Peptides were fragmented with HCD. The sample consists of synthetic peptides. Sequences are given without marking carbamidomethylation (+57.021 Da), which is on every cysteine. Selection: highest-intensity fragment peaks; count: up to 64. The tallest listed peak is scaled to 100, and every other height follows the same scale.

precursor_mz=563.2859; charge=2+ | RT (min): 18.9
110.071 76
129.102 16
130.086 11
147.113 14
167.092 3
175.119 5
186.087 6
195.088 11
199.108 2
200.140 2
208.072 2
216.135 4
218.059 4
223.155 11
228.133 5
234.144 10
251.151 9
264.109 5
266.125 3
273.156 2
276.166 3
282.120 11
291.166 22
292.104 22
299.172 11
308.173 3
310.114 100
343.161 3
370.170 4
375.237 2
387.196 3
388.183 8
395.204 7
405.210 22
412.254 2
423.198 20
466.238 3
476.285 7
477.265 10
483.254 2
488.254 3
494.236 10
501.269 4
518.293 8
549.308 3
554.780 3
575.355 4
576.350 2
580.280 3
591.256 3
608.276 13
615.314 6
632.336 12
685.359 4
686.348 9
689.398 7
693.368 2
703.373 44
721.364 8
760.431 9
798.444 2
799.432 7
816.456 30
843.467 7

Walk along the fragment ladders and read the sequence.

For precursor m/z 563.2859 and charge 2+: neutral mass 1124.557 Da.

y ladder, read from the C-terminal end, beginning with water plus a proton (19.018):
y1 147.113: +128.095 = K
y2 234.144: +87.031 = S
y3 291.166: +57.022 = G
y4 405.210: +114.044 = N
y5 518.293: +113.083 = L/I
y6 632.336: +114.043 = N
y7 703.373: +71.037 = A
y8 816.456: +113.083 = L/I
Spacing between the final y ion and MH+: 309.11 = residues left unassigned

b-ion ladder, read starting at the N-terminus, from a single proton (1.007):
b? 310.114: +309.107 = residues left unassigned
b? 423.198: +113.084 = L/I
b? 494.236: +71.038 = A
b? 608.276: +114.040 = N
b? 721.364: +113.088 = L/I

These singly charged ions give only part of the sequence: [309.107 Da]LANLNGSK. Any L could be I.

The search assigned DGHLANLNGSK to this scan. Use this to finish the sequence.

DGH weighs 309.107, for the gap of 309.107.
The whole peptide comes to 1124.557 Da, against 1124.557 measured.

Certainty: 99%
Fragment annotation: Imm-H = 110.071 | y1-H2O = 129.102 | y1-NH3 = 130.086 | y1 = 147.113 | internal GH-CO = 167.092 | internal AN = 186.087 | internal GH = 195.088 | internal NL-CO = 200.140 | y2-H2O = 216.135 | internal HL-CO = 223.155 | internal NL = 228.133 | y2 = 234.144 | internal HL = 251.151 | y3-H2O = 273.156 | a3 = 282.120 | y3 = 291.166 | b3-H2O = 292.104 | internal LAN = 299.172 | internal GHL = 308.173 | b3 = 310.114 | y4-H2O = 387.196 | y4-NH3 = 388.183 | a4 = 395.204 | y4 = 405.210 | internal LANL = 412.254 | b4 = 423.198 | a5 = 466.238 | y9(2+) = 477.265 | b5 = 494.236 | y5-NH3 = 501.269 | y5 = 518.293 | a6 = 580.280 | b6-NH3 = 591.256 | b6 = 608.276 | y6-NH3 = 615.314 | y6 = 632.336 | y7-H2O = 685.359 | y7-NH3 = 686.348 | a7 = 693.368 | y7 = 703.373 | b7 = 721.364 | y8-H2O = 798.444 | y8-NH3 = 799.432 | y8 = 816.456